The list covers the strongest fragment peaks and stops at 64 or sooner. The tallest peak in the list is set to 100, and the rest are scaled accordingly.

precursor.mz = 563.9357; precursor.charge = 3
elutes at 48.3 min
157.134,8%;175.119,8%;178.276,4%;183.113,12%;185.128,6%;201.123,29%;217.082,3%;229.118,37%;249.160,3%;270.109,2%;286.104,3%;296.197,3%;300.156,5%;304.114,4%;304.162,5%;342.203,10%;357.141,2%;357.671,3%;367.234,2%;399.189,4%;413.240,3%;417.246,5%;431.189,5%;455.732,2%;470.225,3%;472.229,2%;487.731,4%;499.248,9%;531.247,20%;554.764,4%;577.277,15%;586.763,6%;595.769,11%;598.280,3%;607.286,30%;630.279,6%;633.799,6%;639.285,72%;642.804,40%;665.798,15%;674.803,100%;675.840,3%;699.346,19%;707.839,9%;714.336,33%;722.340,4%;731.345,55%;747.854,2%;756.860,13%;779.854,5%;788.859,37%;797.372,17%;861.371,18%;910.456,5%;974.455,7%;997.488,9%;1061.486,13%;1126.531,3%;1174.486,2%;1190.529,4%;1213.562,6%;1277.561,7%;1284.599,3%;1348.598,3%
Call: LDIASESLM[Oxidation]HC[Carbamidomethyl]LER (near certain)
Modified residues: oxidation on M9 and carbamidomethylation on C11
Formula: C69H116N20O25S2
Calculated monoisotopic mass: 1688.7862 Da
Species: Saccharomyces cerevisiae
Measured neutral mass: 1688.785 Da
Labelled peaks: y1+ (175.119), y2+ (304.162), y3+ (417.246), y4+ (577.277), y5+ (714.336), y5++ (357.671), y6+ (861.371), y6++ (431.189), y7+ (974.455), y7++ (487.731), y8+ (1061.486), y8++ (531.247), y9+ (1190.529), y9++ (595.769), y10+ (1277.561), y10++ (639.285), y11+ (1348.598), y11++ (674.803), y12++ (731.345), y13++ (788.859), b2+ (229.118), b3+ (342.203), b4+ (413.240), y6-CH4SO+ (797.372), y6-CH4SO++ (399.189), y7-CH4SO+ (910.456), y7-CH4SO++ (455.732), y8-CH4SO+ (997.488), y8-CH4SO++ (499.248), y9-CH4SO+ (1126.531), y9-H2O++ (586.763), y10-CH4SO+ (1213.562), y10-CH4SO++ (607.286), y10-H2O++ (630.279), y11-CH4SO+ (1284.599), y11-CH4SO++ (642.804), y11-H2O++ (665.798), y12-CH4SO++ (699.346), y12-H2O++ (722.340), y13-CH4SO++ (756.860), y13-H2O++ (779.854), a2+ (201.123), IA-CO internal (157.134), IA internal (185.128), SE internal (217.082), SES-H2O internal (286.104), DIA internal (300.156), SES internal (304.114)

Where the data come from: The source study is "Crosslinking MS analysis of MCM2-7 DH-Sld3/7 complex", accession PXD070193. The sample derives from Saccharomyces cerevisiae. Crosslinking mass spectrometry was used to check the 3D organisation of the phosphorylated MCM2-7 double hexamer bound to Sld3-Sld7, especially the flexible Sld3/7 regions, in support of cryo-EM models. A single BS3-crosslinked preparation was digested and fractionated by size exclusion chromatography, and each fraction was analysed by LC-MS/MS, with some fractions injected twice. BS3-crosslinked complex, glycerol gradient purified, acetone precipitated, reduced, alkylated, LysC/trypsin digested, C18 StageTip desalted, Superdex 30 SEC fractionated; nanoLC-MS/MS on Orbitrap Fusion Lumos. Experimental condition: run type: fraction series; material: purified MCM2-7 double hexamer-Sld3/Sld7 protein complex; treatment: BS3 crosslinking; dose: 5 mM BS3; extract: tryptic peptides, size exclusion enriched crosslinked peptides; fraction: SEC fraction 10. Digestion of the proteins employed trypsin. MS used: Orbitrap Fusion Lumos.